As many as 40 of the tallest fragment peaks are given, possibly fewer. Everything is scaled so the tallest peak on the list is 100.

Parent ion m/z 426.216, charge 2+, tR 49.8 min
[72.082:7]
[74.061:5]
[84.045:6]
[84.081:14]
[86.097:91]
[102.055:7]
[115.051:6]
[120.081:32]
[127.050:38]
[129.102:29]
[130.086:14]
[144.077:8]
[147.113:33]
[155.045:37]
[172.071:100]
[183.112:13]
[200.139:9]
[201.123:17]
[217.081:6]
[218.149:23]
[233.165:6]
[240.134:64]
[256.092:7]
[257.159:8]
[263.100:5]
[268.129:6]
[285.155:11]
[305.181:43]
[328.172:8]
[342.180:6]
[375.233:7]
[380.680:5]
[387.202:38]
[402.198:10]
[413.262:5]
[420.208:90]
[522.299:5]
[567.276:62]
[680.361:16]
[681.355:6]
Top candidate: GNLFDSAK (0.99)
Mods: none
Elemental formula: C37H58N10O13
Share of listed intensity explained: 73%
Backbone bonds with an ion: 6 of 7
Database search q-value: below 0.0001
Source protein: DUF2278 family protein (BATR1942_13790, A0ABM5M0W9)
Species: Bacillus atrophaeus
Peak labels: b2 (172.071) | immonium L/I (86.097) | y4 (420.208) | y5 (567.276) | y3 (305.181) | b2-NH3 (155.045) | y1 (147.113) | immonium F (120.081) | y1-H2O (129.102) | y2 (218.149) | y2-NH3 (201.123) | y6 (680.361) | y1-NH3 (130.086) | immonium K-NH3 (84.081) | b3 (285.155) | y4-H2O (402.198) | y2-H2O (200.139) | a3 (257.159) | a2 (144.077) | b3-NH3 (268.129) | internal-FD (263.100)

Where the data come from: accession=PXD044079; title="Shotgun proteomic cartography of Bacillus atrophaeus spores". Species: Bacillus atrophaeus ATCC 9372. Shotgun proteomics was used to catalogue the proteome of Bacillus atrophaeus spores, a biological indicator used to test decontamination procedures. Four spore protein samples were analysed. Digestion: trypsin. Spectrometer: Q Exactive HF.